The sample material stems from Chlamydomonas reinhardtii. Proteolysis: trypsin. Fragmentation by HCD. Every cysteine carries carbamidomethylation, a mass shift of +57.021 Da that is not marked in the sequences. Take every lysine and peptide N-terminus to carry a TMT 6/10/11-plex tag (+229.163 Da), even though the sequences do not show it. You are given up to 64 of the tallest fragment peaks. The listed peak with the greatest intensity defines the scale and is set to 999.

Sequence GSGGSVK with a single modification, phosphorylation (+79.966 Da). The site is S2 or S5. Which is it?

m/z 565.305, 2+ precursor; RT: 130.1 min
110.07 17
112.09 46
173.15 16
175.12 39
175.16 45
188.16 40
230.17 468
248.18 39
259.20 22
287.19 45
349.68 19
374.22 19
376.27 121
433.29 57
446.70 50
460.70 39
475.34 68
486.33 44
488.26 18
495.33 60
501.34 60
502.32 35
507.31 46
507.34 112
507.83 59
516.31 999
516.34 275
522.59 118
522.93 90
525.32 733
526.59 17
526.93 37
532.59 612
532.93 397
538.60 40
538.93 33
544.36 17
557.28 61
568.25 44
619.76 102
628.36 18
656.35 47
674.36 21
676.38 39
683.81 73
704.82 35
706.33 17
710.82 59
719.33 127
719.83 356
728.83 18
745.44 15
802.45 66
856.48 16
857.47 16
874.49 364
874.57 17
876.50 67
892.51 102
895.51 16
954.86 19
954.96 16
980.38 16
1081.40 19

The site is S5, and the peptide is written GSGGS[Phospho]VK. When tested against b2 at 374.22 and b4 at 488.26, the placement at S5 holds and the placement at S2 does not.

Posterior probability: 98%
Peak annotations: 230.17 [tag ion], 259.20 [a1], 287.19 [b1], 374.22 [b2], 376.27 [y1], 475.34 [y2], 488.26 [b4], 516.31 [p-H3PO4++], 544.36 [y3-H3PO4], 557.28 [b5-H3PO4], 656.35 [b6-H3PO4], 745.44 [y6-H3PO4]